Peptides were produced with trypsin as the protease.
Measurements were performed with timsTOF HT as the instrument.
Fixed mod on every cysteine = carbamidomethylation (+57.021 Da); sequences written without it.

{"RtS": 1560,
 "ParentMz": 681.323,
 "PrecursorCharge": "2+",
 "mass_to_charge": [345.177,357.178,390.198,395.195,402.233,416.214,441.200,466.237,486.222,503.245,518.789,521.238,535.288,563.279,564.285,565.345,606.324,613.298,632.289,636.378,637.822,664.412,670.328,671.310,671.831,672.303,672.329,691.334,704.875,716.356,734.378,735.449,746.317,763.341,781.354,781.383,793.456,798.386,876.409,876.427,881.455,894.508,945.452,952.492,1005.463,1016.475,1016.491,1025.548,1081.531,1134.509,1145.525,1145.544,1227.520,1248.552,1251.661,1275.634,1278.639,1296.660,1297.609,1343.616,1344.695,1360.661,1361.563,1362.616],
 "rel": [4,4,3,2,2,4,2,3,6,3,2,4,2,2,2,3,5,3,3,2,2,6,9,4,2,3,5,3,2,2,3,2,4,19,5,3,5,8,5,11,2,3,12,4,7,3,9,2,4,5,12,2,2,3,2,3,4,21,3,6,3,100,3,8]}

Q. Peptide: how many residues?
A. Residue count: 11.

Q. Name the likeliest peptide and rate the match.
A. LNEEINQMQDK
Estimated probability: 0.99

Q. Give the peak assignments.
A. 357.178 -> b3+, 390.198 -> y3+, 486.222 -> b4+, 503.245 -> y8++, 521.238 -> y4+, 746.317 -> y6-NH3+, 763.341 -> y6+, 876.427 -> y7+, 1005.463 -> y8+, 1134.509 -> y9+, 1248.552 -> y10+
Likely also present: SKEAFQGFAM[Oxidation]TK/2 at m/z 680.83, with 345.177 -> b3+, 395.195 -> y3+, 416.214 -> b4+, 563.279 -> b5+, 613.298 -> y5+, 798.386 -> y7+, 945.452 -> y8+, 1016.491 -> y9+, 1145.525 -> y10+